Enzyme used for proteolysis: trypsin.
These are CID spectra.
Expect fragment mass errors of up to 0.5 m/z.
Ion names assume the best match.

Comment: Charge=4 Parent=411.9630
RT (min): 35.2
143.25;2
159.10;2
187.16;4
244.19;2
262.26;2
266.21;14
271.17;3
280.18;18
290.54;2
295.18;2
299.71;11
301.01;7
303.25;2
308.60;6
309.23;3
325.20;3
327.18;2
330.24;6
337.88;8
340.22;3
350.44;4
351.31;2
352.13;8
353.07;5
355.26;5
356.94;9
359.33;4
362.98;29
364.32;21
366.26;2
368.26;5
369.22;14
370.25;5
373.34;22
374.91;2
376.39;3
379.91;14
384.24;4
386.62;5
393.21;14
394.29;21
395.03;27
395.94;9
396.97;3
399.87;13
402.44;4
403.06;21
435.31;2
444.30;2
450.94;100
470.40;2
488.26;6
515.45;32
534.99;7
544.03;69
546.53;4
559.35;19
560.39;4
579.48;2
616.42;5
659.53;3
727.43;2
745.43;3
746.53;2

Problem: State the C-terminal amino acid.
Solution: Lysine [K].

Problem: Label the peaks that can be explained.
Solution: 303.25 (y2 +RK); 659.53 (y6); 379.91 (y7^2 +V); 450.94 (y9^2 +AA); 515.45 (y10^2 +E); 544.03 (y11^2 +G); 362.98 (y11^3); 244.19 (b2 +SR); 488.26 (b4 +ED); 559.35 (b5 +A); 280.18 (b5^2); 616.42 (b6 +G); 745.43 (b7 +E); 444.30 (b9^2 +AA); 355.26 (b3-H2O); 399.87 (b8-H2O^2); 373.34 (b7^2 or b3); 560.39 (b5 isotope); 746.53 (b7 isotope)

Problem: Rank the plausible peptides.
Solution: {"SREDAGEAAVLGADRK": 0.99}

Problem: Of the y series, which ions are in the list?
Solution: y2, y6, y7, y9, y10 and y11.

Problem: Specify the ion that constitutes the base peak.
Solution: The ion y9^2 accounts for m/z 450.94: the last 9 residues (AAVLGADRK), charge 2+.

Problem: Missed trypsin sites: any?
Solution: 2; cleavage was missed after R2 and R15.